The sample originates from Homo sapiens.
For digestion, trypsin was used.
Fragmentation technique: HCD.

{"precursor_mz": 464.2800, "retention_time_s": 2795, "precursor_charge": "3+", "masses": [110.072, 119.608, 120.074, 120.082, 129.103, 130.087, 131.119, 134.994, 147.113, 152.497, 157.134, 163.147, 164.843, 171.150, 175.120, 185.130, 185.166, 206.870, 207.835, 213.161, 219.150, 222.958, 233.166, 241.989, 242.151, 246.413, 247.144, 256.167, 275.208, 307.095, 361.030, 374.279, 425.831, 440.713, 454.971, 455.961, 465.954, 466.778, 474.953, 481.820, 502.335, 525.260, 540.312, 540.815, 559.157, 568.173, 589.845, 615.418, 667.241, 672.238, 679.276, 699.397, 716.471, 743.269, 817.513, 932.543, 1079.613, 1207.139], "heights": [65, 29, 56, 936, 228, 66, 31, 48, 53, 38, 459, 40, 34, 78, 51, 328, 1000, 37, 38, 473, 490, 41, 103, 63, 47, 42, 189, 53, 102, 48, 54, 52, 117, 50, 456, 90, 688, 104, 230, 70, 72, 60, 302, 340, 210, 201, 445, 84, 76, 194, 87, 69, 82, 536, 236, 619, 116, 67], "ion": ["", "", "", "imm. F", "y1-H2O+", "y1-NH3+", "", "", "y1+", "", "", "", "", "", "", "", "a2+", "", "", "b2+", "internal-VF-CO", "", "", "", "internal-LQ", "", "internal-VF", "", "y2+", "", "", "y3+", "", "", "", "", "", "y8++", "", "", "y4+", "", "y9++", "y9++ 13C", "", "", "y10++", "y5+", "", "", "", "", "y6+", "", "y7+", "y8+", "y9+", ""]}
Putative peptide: LVVFDTTLQVKK
Confidence: very likely, 90%
Mods: none; Molecular formula: C65H111N15O18; Explained intensity: 55%; Bond coverage: 10 of 11; Protein: 5'-AMP-activated protein kinase subunit gamma-2 (PRKAG2, Q9UGJ0); Residues: 280-291; Organism: Homo sapiens; Observed mass: 1389.818 Da